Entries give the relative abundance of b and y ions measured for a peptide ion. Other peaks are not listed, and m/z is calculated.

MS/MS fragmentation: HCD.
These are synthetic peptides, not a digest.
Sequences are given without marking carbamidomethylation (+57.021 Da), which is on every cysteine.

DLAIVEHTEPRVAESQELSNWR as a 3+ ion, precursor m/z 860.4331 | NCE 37
m/z 1318.639 (I 8) "y11"
m/z 1219.570 (I 7) "y10"
m/z 1176.091 (I 18) "y20^2+"
m/z 1148.533 (I 6) "y9"
m/z 1140.572 (I 18) "y19^2+"
m/z 1084.030 (I 57) "y18^2+"
m/z 1034.496 (I 47) "y17^2+"
m/z 1019.490 (I 16) "y8"
m/z 969.974 (I 46) "y16^2+"
m/z 932.458 (I 3) "y7"
m/z 901.445 (I 32) "y15^2+"
m/z 850.921 (I 9) "y14^2+"
m/z 804.400 (I 8) "y6"
m/z 786.400 (I 100) "y13^2+"
m/z 675.357 (I 17) "y5"
m/z 562.273 (I 8) "y4"
m/z 512.308 (I 4) "b5"
m/z 413.239 (I 18) "b4"
m/z 361.198 (I 3) "y2"
m/z 300.155 (I 95) "b3"
m/z 229.118 (I 100) "b2"
m/z 175.119 (I 17) "y1"

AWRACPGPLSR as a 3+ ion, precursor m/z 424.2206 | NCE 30
m/z 857.430 (I 1) "y8"
m/z 799.367 (I 16) "b7"
m/z 786.393 (I 1) "y7"
m/z 645.293 (I 42) "b5"
m/z 626.362 (I 45) "y6"
m/z 600.309 (I 25) "y10^2+"
m/z 529.309 (I 39) "y5"
m/z 507.269 (I 22) "y9^2+"
m/z 485.262 (I 9) "b4"
m/z 472.288 (I 100) "y4"
m/z 414.225 (I 11) "b3"
m/z 400.187 (I 7) "b7^2+"
m/z 375.235 (I 21) "y3"
m/z 371.676 (I 5) "b6^2+"
m/z 323.150 (I 9) "b5^2+"
m/z 313.685 (I 14) "y6^2+"
m/z 262.151 (I 11) "y2"
m/z 258.124 (I 3) "b2"
m/z 243.135 (I 1) "b4^2+"
m/z 236.648 (I 23) "y4^2+"
m/z 207.616 (I 1) "b3^2+"
m/z 175.119 (I 11) "y1"

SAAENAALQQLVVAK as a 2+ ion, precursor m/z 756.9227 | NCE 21
m/z 1366.733 (I 7) "b14"
m/z 1354.769 (I 3) "y13"
m/z 1295.695 (I 18) "b13"
m/z 1283.732 (I 7) "y12"
m/z 1196.627 (I 27) "b12"
m/z 1154.689 (I 34) "y11"
m/z 1097.559 (I 15) "b11"
m/z 1040.646 (I 32) "y10"
m/z 984.474 (I 7) "b10"
m/z 969.609 (I 89) "y9"
m/z 898.572 (I 62) "y8"
m/z 856.416 (I 10) "b9"
m/z 785.488 (I 65) "y7"
m/z 728.357 (I 22) "b8"
m/z 713.407 (I 2) "y14^2+"
m/z 677.888 (I 27) "y13^2+"
m/z 657.429 (I 30) "y6"
m/z 642.370 (I 16) "y12^2+"
m/z 615.273 (I 23) "b7"
m/z 577.848 (I 5) "y11^2+"
m/z 544.236 (I 43) "b6"
m/z 529.371 (I 15) "y5"
m/z 520.827 (I 1) "y10^2+"
m/z 473.199 (I 19) "b5"
m/z 416.287 (I 41) "y4"
m/z 359.156 (I 28) "b4"
m/z 317.218 (I 100) "y3"
m/z 230.114 (I 20) "b3"
m/z 218.150 (I 71) "y2"
m/z 159.076 (I 10) "b2"
m/z 147.113 (I 24) "y1"

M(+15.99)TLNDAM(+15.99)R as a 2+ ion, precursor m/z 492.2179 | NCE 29
m/z 836.393 (I 16) "y7"
m/z 735.345 (I 75) "y6"
m/z 622.261 (I 100) "y5"
m/z 508.218 (I 35) "y4"
m/z 393.191 (I 27) "y3"
m/z 368.176 (I 5) "y6^2+"
m/z 362.174 (I 15) "b3"
m/z 322.154 (I 8) "y2"
m/z 249.090 (I 68) "b2"
m/z 175.119 (I 39) "y1"

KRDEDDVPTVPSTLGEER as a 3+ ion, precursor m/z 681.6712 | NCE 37
m/z 1185.611 (I 4) "y11"
m/z 1155.564 (I 7) "b10"
m/z 1088.558 (I 5) "y10"
m/z 1056.496 (I 8) "b9"
m/z 987.511 (I 7) "y9"
m/z 888.442 (I 100) "y8"
m/z 870.426 (I 8) "b16^2+"
m/z 858.395 (I 29) "b7"
m/z 791.389 (I 27) "y7"
m/z 759.327 (I 45) "b6"
m/z 704.357 (I 14) "y6"
m/z 644.300 (I 9) "b5"
m/z 603.310 (I 10) "y5"
m/z 528.751 (I 5) "b9^2+"
m/z 490.226 (I 12) "y4"
m/z 478.228 (I 3) "b8^2+"
m/z 444.725 (I 12) "y8^2+"
m/z 429.701 (I 6) "b7^2+"
m/z 380.167 (I 8) "b6^2+"
m/z 304.162 (I 12) "y2"
m/z 175.119 (I 17) "y1"

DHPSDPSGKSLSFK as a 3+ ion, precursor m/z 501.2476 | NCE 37
m/z 1152.589 (I 3) "y11"
m/z 1065.557 (I 2) "y10"
m/z 950.531 (I 14) "y9"
m/z 853.478 (I 18) "y8"
m/z 793.311 (I 1) "b8"
m/z 766.446 (I 11) "y7"
m/z 625.325 (I 6) "y12^2+"
m/z 581.329 (I 15) "y5"
m/z 576.798 (I 1) "y11^2+"
m/z 552.205 (I 18) "b5"
m/z 533.282 (I 2) "y10^2+"
m/z 494.297 (I 3) "y4"
m/z 475.769 (I 23) "y9^2+"
m/z 437.178 (I 4) "b4"
m/z 427.243 (I 5) "y8^2+"
m/z 383.727 (I 1) "y7^2+"
m/z 381.213 (I 11) "y3"
m/z 355.216 (I 1) "y6^2+"
m/z 350.146 (I 1) "b3"
m/z 294.181 (I 7) "y2"
m/z 253.093 (I 100) "b2"
m/z 147.113 (I 19) "y1"
m/z 127.050 (I 1) "b2^2+"

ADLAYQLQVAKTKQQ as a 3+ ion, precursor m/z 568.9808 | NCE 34
m/z 1171.679 (I 4) "y10"
m/z 1043.621 (I 38) "y9"
m/z 930.537 (I 31) "y8"
m/z 817.449 (I 2) "y14^2+"
m/z 802.478 (I 46) "y7"
m/z 775.398 (I 1) "b7"
m/z 759.936 (I 7) "y13^2+"
m/z 703.410 (I 100) "y6"
m/z 703.394 (I 100) "y12^2+"
m/z 667.875 (I 57) "y11^2+"
m/z 662.314 (I 1) "b6"
m/z 632.373 (I 32) "y5"
m/z 586.343 (I 29) "y10^2+"
m/z 534.256 (I 3) "b5"
m/z 522.314 (I 35) "y9^2+"
m/z 504.278 (I 29) "y4"
m/z 465.772 (I 9) "y8^2+"
m/z 403.230 (I 17) "y3"
m/z 401.743 (I 5) "y7^2+"
m/z 371.193 (I 13) "b4"
m/z 316.690 (I 1) "y5^2+"
m/z 300.155 (I 82) "b3"
m/z 275.135 (I 16) "y2"
m/z 187.071 (I 41) "b2"
m/z 147.076 (I 22) "y1"

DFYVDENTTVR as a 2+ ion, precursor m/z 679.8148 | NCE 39
m/z 1096.527 (I 25) "y9"
m/z 933.464 (I 58) "y8"
m/z 834.395 (I 100) "y7"
m/z 719.368 (I 57) "y6"
m/z 590.326 (I 31) "y5"
m/z 476.283 (I 10) "y4"
m/z 426.166 (I 9) "b3"
m/z 375.235 (I 9) "y3"
m/z 274.187 (I 9) "y2"
m/z 263.103 (I 72) "b2"
m/z 175.119 (I 41) "y1"

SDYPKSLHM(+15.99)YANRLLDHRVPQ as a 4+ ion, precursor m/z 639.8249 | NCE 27
m/z 983.507 (I 5) "y16^2+"
m/z 960.967 (I 1) "b16^2+"
m/z 928.452 (I 3) "b8"
m/z 883.449 (I 3) "y14^2+"
m/z 823.753 (I 4) "y20^3+"
m/z 814.920 (I 22) "y13^2+"
m/z 791.393 (I 6) "b7"
m/z 785.411 (I 24) "y19^3+"
m/z 771.723 (I 2) "b19^3+"
m/z 751.385 (I 3) "y6"
m/z 741.402 (I 25) "y12^2+"
m/z 738.701 (I 2) "b18^3+"
m/z 731.057 (I 100) "y18^3+"
m/z 698.706 (I 9) "y17^3+"
m/z 678.309 (I 1) "b6"
m/z 659.871 (I 10) "y11^2+"
m/z 656.007 (I 6) "y16^3+"
m/z 640.981 (I 18) "b16^3+"
m/z 636.358 (I 34) "y5"
m/z 626.997 (I 1) "y15^3+"
m/z 602.638 (I 2) "b15^3+"
m/z 589.302 (I 56) "y14^3+"
m/z 543.616 (I 8) "y13^3+"
m/z 538.247 (I 13) "b9^2+"
m/z 527.249 (I 1) "b13^3+"
m/z 464.730 (I 19) "b8^2+"
m/z 366.130 (I 10) "b3"
m/z 343.198 (I 1) "y3"
m/z 318.682 (I 3) "y5^2+"
m/z 244.129 (I 8) "y2"
m/z 203.066 (I 17) "b2"
m/z 147.076 (I 6) "y1"

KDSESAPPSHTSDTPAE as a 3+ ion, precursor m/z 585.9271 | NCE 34
m/z 1138.501 (I 1) "y11"
m/z 1137.517 (I 1) "b11"
m/z 1041.448 (I 1) "y10"
m/z 1036.469 (I 2) "b10"
m/z 899.411 (I 2) "b9"
m/z 812.378 (I 1) "b8"
m/z 804.860 (I 7) "b16^2+"
m/z 769.342 (I 4) "b15^2+"
m/z 720.815 (I 44) "b14^2+"
m/z 715.326 (I 3) "b7"
m/z 713.310 (I 2) "y14^2+"
m/z 670.292 (I 34) "b13^2+"
m/z 648.789 (I 1) "y13^2+"
m/z 618.273 (I 24) "b6"
m/z 612.778 (I 3) "b12^2+"
m/z 569.754 (I 5) "y11^2+"
m/z 569.262 (I 9) "b11^2+"
m/z 547.236 (I 6) "b5"
m/z 518.738 (I 5) "b10^2+"
m/z 460.204 (I 4) "b4"
m/z 417.198 (I 1) "y4"
m/z 358.167 (I 1) "b7^2+"
m/z 331.161 (I 2) "b3"
m/z 316.150 (I 36) "y3"
m/z 309.640 (I 1) "b6^2+"
m/z 244.129 (I 8) "b2"
m/z 219.098 (I 11) "y2"
m/z 148.060 (I 100) "y1"

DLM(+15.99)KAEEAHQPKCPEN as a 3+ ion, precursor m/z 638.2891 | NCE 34
m/z 1169.526 (I 5) "b10"
m/z 1041.467 (I 11) "b9"
m/z 1009.452 (I 3) "y8"
m/z 904.408 (I 20) "b8"
m/z 899.417 (I 13) "y15^2+"
m/z 890.903 (I 4) "b15^2+"
m/z 872.393 (I 8) "y7"
m/z 842.875 (I 6) "y14^2+"
m/z 833.371 (I 10) "b7"
m/z 777.856 (I 7) "b13^2+"
m/z 769.357 (I 28) "y13^2+"
m/z 744.334 (I 100) "y6"
m/z 705.309 (I 20) "y12^2+"
m/z 704.328 (I 8) "b6"
m/z 697.840 (I 6) "b12^2+"
m/z 669.791 (I 4) "y11^2+"
m/z 647.282 (I 11) "y5"
m/z 633.793 (I 4) "b11^2+"
m/z 605.269 (I 11) "y10^2+"
m/z 585.266 (I 53) "b10^2+"
m/z 575.286 (I 11) "b5"
m/z 540.748 (I 9) "y9^2+"
m/z 521.237 (I 38) "b9^2+"
m/z 519.187 (I 48) "y4"
m/z 505.230 (I 14) "y8^2+"
m/z 504.249 (I 6) "b4"
m/z 452.708 (I 1) "b8^2+"
m/z 417.189 (I 4) "b7^2+"
m/z 376.154 (I 37) "b3"
m/z 372.671 (I 7) "y6^2+"
m/z 359.156 (I 99) "y3"
m/z 352.668 (I 2) "b6^2+"
m/z 262.103 (I 9) "y2"
m/z 229.118 (I 68) "b2"
m/z 133.061 (I 88) "y1"